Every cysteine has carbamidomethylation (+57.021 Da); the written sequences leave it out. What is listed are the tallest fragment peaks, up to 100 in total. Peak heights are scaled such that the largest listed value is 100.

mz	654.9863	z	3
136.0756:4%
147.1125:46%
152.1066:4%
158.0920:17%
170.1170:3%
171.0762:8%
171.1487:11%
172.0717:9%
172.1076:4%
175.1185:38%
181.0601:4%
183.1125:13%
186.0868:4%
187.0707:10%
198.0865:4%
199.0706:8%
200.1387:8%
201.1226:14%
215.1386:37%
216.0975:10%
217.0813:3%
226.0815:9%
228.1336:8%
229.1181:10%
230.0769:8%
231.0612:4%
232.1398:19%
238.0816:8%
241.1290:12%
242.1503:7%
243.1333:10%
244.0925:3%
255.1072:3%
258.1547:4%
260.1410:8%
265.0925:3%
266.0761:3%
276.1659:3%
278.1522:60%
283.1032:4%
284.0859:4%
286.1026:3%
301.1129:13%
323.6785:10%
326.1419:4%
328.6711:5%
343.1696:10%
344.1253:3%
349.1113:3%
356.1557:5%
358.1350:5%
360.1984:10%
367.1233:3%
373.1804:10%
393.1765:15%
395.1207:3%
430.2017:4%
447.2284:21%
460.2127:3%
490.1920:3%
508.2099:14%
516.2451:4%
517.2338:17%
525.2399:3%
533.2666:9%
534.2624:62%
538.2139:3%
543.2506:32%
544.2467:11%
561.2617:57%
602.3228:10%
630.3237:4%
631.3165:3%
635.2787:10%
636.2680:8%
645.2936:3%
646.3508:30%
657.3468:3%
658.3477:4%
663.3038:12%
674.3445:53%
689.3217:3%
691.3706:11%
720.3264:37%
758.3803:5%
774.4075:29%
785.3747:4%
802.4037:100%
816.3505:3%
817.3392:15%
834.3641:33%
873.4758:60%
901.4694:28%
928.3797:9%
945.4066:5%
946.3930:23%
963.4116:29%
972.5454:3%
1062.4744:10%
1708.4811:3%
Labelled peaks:
y1-NH3	158.0920
int(NG)	172.0717
y1	175.1185
int(QG)	186.0868
int(GE)	187.0707
int(SQ-H2O)	198.0865
int(ES-H2O)	199.0706
int(QV-CO)	200.1387
int(VE-CO)	201.1226
int(TI)	215.1386
int(SQ)	216.0975
int(ES)	217.0813
int(EN-H2O)	226.0815
int(QV)	228.1336
int(VE)	229.1181
y2	232.1398
b2-NH3	241.1290
int(IQ)	242.1503
int(EN)	244.0925
b2	258.1547
int(ENG-H2O)	283.1032
int(ENG)	301.1129
b6-H2O++	328.6711
y3-NH3	343.1696
b3-NH3	356.1557
y3	360.1984
b3	373.1804
y4-NH3	430.2017
y4	447.2284
b4	460.2127
y5-H2O	516.2451
y5-NH3	517.2338
a5	533.2666
y5	534.2624
b5-H2O	543.2506
b5	561.2617
y6-H2O	645.2936
a6	646.3508
y6	663.3038
b6	674.3445
y7	720.3264
a7	774.4075
b7-NH3	785.3747
b7	802.4037
y8-H2O	816.3505
y8-NH3	817.3392
y8	834.3641
a8	873.4758
b8	901.4694
y9-H2O	945.4066
y9-NH3	946.3930
y9	963.4116
y10	1062.4744
Assignment: TRDSTIQVVENGESSQGR (near certain, 99%)
PTMs: none | Molecular formula: C77H131N27O33 | Theoretical neutral mass: 1961.9403 Da | Source protein: Uromodulin (UMOD, P07911) | Taxon: Homo sapiens | Precursor neutral mass: 1961.937 Da | Order not shown by the fragments: T1-R2

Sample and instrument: Sampled organism(s): Homo sapiens. The sample: material: urinary exosomes. Fragmentation technique: HCD.